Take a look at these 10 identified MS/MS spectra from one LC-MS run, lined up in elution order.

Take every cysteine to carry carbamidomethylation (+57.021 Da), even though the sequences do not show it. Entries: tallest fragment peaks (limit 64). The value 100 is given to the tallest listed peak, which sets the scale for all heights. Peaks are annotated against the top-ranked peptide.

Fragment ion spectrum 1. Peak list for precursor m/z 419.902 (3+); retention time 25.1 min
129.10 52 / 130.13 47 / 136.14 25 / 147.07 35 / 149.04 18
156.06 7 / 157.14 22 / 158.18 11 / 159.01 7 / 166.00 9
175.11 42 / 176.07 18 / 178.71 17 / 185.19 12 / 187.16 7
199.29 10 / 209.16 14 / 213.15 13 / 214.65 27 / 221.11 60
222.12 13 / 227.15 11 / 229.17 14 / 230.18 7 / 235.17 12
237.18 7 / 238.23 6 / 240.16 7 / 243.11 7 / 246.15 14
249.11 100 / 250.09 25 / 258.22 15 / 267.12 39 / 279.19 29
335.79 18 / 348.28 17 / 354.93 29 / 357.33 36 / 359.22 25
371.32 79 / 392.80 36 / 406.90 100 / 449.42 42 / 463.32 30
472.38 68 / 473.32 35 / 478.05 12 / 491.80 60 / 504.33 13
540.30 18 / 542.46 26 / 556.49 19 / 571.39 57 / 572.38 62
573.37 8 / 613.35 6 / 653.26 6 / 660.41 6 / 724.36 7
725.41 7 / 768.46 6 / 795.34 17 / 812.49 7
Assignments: y1 (147.07), b2++ (157.14), b3++ (214.65), b4++ (279.19), b5++ (335.79), b6++ (371.32), b7++ (406.90), b8++ (463.32), b9++ (491.80), b10++ (556.49), y2-H2O (258.22), b4-NH3 (540.30), b5-NH3 (653.26), b6-NH3 (724.36), a1 or y1-H2O (129.10)
Shortlist:
- RRDELAALGEK (very strong, 99%)
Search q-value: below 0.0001 | Measured neutral mass: 1256.684 Da

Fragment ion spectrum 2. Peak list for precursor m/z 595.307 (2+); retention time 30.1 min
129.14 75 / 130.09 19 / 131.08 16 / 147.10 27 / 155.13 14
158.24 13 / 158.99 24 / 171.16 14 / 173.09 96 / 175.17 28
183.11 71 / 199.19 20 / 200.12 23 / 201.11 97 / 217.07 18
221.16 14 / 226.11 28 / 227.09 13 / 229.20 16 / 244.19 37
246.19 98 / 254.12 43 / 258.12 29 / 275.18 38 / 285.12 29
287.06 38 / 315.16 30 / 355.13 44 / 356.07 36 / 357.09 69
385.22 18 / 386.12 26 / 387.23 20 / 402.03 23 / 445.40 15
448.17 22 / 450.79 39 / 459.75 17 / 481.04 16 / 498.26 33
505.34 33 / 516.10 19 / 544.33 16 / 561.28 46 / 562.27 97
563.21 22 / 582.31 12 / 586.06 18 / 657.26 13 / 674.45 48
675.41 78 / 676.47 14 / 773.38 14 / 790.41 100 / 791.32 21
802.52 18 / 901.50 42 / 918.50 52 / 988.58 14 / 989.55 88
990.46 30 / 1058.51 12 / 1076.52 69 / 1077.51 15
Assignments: y1 (147.10), y2 (275.18), y4 (505.34), y5 (562.27), y6 (675.41), y7 (790.41), y8 (918.50), y8++ (459.75), y9 (989.55), y10 (1076.52), b2 (201.11), y1-H2O (129.14), y2-NH3 (258.12), y5-H2O (544.33), y7-NH3 (773.38), y10-H2O (1058.51), b2-H2O (183.11), b3-H2O (254.12), b5-NH3 (498.26), a2 (173.09), a3 (244.19), y5 isotope (563.21), y6 isotope (676.47), y7 isotope (791.32), y9 isotope (990.46), y10 isotope (1077.51)
Shortlist:
- LSAQDLGTEQK (very strong, 99%)
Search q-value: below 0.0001 | Measured neutral mass: 1188.599 Da

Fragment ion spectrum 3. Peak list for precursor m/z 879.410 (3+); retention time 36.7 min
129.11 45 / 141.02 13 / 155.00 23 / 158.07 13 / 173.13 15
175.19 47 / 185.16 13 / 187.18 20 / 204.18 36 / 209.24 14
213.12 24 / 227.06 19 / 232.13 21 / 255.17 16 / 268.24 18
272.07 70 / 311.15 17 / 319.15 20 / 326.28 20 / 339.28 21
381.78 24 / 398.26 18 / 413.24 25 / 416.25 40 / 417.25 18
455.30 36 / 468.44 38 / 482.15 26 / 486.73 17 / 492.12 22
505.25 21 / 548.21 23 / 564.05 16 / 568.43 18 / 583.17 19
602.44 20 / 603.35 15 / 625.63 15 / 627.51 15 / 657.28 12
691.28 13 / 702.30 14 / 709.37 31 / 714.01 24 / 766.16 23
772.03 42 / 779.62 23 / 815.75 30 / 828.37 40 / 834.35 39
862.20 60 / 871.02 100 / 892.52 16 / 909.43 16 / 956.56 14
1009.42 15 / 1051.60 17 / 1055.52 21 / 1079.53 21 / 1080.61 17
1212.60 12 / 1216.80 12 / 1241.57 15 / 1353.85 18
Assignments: y2 (204.18), y3 (319.15), y4 (416.25), y6 (602.44), y8 (828.37), y13++ (702.30), y15++ (779.62), b2 (209.24), b9 (909.43), b9++ (455.30), b11 (1079.53), y1-H2O (129.11), y2-NH3 (187.18), y4-H2O (398.26), b7-H2O (691.28), a11 (1051.60), b7 or b15++ (709.37), b11 isotope (1080.61)
Shortlist:
- HAKGEEGAEVAPGLAEDM[+15.9949]PEVSPDGK (strong, 90%)
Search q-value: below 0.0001 | Measured neutral mass: 2635.208 Da

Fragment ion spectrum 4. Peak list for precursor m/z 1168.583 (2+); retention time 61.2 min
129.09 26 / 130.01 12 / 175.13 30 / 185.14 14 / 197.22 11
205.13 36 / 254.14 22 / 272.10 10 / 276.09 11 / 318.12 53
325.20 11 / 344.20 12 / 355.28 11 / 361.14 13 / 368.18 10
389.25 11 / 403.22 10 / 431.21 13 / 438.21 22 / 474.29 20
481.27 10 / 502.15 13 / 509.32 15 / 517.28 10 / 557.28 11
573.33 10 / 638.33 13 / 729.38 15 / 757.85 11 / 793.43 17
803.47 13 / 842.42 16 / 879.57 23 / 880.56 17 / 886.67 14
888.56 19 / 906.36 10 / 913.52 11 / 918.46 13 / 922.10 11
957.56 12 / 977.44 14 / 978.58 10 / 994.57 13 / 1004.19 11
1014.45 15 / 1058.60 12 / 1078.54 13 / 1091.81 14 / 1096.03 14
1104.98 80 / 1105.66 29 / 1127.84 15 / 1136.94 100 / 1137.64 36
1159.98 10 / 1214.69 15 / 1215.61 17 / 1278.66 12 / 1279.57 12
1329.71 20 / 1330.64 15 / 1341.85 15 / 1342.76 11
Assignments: y1 (175.13), y7 (793.43), y8 (906.36), y9 (977.44), y10 (1078.54), y12 (1278.66), b2 (205.13), b3 (318.12), b4 (431.21), b5 (502.15), b6 (573.33), b10 (1058.60), y2-NH3 (272.10), y8-H2O (888.56), a4 (403.22), a5 (474.29), y9 isotope (978.58)
Shortlist:
- GM[+15.9949]LLAAEKLDAETALQTGM[+15.9949]ANR (very strong, 98%)
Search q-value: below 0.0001 | Measured neutral mass: 2335.151 Da

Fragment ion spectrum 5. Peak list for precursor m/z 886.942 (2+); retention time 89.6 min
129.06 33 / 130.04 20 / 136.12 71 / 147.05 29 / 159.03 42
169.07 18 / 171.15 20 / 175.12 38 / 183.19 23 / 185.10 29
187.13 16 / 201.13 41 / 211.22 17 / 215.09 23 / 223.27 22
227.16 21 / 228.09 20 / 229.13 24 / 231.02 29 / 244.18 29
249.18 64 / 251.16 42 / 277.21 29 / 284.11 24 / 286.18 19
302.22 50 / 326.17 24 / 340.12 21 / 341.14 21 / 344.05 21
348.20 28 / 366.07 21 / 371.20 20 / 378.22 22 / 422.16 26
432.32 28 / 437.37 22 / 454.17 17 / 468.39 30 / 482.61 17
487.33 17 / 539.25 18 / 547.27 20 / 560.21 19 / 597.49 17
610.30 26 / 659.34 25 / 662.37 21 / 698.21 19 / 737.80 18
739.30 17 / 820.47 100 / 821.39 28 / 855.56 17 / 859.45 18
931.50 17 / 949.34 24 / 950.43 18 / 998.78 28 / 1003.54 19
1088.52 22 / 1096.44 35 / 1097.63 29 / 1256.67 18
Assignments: y1 (147.05), y4 (422.16), y6 (610.30), y8 (820.47), y9 (949.34), y10 (1096.44), b2 (277.21), b3 (378.22), y1-H2O (129.06), y9-H2O (931.50), b5-H2O (560.21), b6-H2O (659.34), a2 (249.18), y8 isotope (821.39), y9 isotope (950.43), y10 isotope (1097.63)
Shortlist:
- YLTEAVFEPLGMSTSK (very strong, 99%)
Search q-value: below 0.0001 | Measured neutral mass: 1771.869 Da

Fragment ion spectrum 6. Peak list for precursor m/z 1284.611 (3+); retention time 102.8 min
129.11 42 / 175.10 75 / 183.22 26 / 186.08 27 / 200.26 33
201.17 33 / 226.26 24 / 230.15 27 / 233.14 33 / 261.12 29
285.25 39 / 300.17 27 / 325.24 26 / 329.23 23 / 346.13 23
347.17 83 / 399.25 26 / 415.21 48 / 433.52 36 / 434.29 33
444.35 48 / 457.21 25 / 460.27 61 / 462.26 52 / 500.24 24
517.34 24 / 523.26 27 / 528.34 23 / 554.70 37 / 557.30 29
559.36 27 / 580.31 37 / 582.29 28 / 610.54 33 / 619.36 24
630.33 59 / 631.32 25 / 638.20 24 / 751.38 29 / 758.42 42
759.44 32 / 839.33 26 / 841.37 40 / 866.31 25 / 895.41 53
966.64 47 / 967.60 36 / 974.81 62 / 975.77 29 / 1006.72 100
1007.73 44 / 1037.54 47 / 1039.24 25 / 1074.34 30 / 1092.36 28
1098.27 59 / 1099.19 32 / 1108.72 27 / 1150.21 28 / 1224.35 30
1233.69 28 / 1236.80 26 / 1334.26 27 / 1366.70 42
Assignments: y1 (175.10), y3 (347.17), y4 (460.27), y5 (559.36), y6 (630.33), y7 (758.42), y8 (895.41), y9 (966.64), y10 (1037.54), y11 (1108.72), y20++ (1006.72), y22++ (1092.36), y23++ (1150.21), b5 (462.26), b8 (839.33), y3-H2O (329.23), y13 or y36+++ (1236.80), y6 isotope (631.32), y9 isotope (967.60)
Shortlist:
- SGGPYFDDLAVGQVFDTAPSM[+15.9949]TLTEGAAAAHQAVIGDR (strong, 90%)
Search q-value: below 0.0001 | Measured neutral mass: 3850.811 Da

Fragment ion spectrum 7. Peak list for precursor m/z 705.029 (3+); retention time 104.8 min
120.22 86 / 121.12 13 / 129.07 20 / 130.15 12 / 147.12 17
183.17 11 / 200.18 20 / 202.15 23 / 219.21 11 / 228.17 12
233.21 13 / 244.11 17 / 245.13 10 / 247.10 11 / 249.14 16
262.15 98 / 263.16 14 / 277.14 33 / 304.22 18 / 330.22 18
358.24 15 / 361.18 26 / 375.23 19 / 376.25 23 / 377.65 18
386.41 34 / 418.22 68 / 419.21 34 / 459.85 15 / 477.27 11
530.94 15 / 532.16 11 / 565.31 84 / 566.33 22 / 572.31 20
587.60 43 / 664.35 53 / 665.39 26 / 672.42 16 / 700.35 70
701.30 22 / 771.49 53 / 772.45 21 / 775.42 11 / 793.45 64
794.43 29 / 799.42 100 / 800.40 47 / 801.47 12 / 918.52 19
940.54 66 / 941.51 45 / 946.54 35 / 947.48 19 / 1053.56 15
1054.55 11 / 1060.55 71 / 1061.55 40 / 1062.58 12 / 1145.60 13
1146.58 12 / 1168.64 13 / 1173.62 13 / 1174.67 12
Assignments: y1 (147.12), y2 (262.15), y3 (361.18), y4 (418.22), y5 (565.31), y6 (664.35), y7 (793.45), y8 (940.54), y9 (1053.56), y13++ (771.49), b2 (202.15), b5 (572.31), b6 (700.35), b7 (799.42), b8 (946.54), b9 (1060.55), b9++ (530.94), b10 (1173.62), b10++ (587.60), y1-H2O (129.07), y2-H2O (244.11), a8 (918.52), imm F (120.22), y5 isotope (566.33), y6 isotope (665.39), b6 isotope (701.30), y7 isotope (794.43), b7 isotope (800.40), y8 isotope (941.51), b8 isotope (947.48), y9 isotope (1054.55), b9 isotope (1061.55)
Shortlist:
- SNVRDQVFNLFEVFGVDK (very strong, 99%)
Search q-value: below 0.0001 | Measured neutral mass: 2112.065 Da

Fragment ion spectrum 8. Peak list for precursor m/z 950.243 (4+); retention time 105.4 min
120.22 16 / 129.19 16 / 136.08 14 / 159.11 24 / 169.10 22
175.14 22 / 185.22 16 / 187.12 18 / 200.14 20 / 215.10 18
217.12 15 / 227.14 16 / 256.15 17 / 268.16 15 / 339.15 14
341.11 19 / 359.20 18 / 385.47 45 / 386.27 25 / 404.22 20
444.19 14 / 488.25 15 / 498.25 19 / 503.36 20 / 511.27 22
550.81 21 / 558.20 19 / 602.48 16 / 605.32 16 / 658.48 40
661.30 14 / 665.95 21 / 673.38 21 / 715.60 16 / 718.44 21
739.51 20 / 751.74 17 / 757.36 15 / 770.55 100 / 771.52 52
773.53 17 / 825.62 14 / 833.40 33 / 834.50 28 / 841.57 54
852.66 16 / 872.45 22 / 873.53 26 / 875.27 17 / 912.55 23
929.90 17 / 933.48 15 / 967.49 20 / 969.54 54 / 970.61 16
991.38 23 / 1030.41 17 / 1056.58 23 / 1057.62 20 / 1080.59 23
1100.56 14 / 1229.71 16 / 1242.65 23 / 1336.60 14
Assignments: y3++ (159.11), y4 (404.22), y5 (503.36), y6 (602.48), y7 (673.38), y8 (770.55), y9 (841.57), y10 (912.55), y11 (969.54), y12 (1056.58), y14 (1242.65), y29+++ (933.48), b6 (605.32), b7 (718.44), b8 (833.40), b11 (1100.56), b2-H2O (187.12), b4-H2O (359.20), b5-H2O (488.25), y8 isotope (771.52), y11 isotope (970.61)
Shortlist:
- FGATEVLDPAVDDVAALDPKVDAFVDASGAAPAVVSGIK (strong, 90%)
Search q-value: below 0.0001 | Measured neutral mass: 3796.943 Da

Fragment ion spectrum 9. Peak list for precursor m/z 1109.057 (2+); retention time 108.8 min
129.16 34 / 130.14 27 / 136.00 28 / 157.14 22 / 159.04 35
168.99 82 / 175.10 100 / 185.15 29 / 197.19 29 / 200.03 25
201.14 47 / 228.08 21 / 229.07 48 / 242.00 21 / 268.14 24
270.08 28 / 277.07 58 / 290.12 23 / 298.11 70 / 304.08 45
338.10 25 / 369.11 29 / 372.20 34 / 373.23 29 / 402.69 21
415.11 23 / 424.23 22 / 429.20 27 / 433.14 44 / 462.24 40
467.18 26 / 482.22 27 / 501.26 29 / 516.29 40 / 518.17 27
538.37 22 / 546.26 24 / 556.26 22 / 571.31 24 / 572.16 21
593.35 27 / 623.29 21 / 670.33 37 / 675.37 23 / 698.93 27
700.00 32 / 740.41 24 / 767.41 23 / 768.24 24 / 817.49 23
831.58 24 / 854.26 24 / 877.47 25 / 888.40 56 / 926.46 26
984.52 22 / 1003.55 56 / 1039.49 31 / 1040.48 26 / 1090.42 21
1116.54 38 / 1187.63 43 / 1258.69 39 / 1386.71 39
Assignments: y1 (175.10), y2 (290.12), y4 (516.29), y7 (817.49), y8 (888.40), y9 (1003.55), y10 (1116.54), y11 (1187.63), y12 (1258.69), y13 (1386.71), b2 (157.14), b3 (304.08), b4 (433.14), b5 (546.26), b6 (675.37), b4-H2O (415.11), a2 (129.16), a5 (518.17)
Shortlist:
- GVM[+15.9949]ELEGVQAALDATAELLDR (very strong, 99%)
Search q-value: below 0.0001 | Measured neutral mass: 2216.099 Da

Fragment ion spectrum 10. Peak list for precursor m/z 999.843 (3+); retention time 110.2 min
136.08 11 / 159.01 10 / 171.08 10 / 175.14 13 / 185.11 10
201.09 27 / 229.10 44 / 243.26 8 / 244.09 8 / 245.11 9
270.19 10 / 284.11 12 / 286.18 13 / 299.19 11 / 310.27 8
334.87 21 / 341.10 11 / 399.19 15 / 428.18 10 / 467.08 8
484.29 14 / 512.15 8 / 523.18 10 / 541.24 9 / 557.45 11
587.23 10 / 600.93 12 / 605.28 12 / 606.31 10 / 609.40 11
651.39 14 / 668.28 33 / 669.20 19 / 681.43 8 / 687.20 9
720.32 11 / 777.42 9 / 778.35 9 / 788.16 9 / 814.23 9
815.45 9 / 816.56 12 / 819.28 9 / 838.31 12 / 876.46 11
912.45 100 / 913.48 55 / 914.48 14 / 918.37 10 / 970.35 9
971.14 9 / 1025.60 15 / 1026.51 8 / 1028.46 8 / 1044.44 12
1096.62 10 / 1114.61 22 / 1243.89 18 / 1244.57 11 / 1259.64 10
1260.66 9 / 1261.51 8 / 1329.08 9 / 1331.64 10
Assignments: y1 (175.14), y6 (668.28), y6++ (334.87), y7 (815.45), y8 (912.45), y9 (1025.60), y10 (1096.62), y11 (1259.64), y22++ (1243.89), b2 (229.10), b4 (399.19), b5 (512.15), b14++ (778.35), a2 (201.09), a5 (484.29), y5++ or y2-H2O (286.18), imm Y (136.08), imm W (159.01), y8 isotope (913.48), y9 isotope (1026.51), y11 isotope (1260.66)
Shortlist:
- VELGLGAGWFEEEHLAYAIPFPPLGER (very strong, 99%)
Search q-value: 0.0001 | Measured neutral mass: 2996.507 Da

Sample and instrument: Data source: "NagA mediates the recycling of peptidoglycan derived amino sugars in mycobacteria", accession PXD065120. The biological source of the sample is Mycolicibacterium smegmatis. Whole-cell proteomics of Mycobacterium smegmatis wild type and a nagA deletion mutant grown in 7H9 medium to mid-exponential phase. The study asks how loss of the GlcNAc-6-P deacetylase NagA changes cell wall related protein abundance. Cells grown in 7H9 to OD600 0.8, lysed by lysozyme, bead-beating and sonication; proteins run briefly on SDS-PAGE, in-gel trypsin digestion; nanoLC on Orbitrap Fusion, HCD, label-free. Conditions of this sample: material: whole cells; medium: Middlebrook 7H9; time: mid-exponential phase (OD600 0.8); genotype: nagA deletion mutant. Proteins were subjected to digestion with trypsin. For these measurements the instrument was Orbitrap Fusion. Fragment m/z values are accurate only to about 0.5.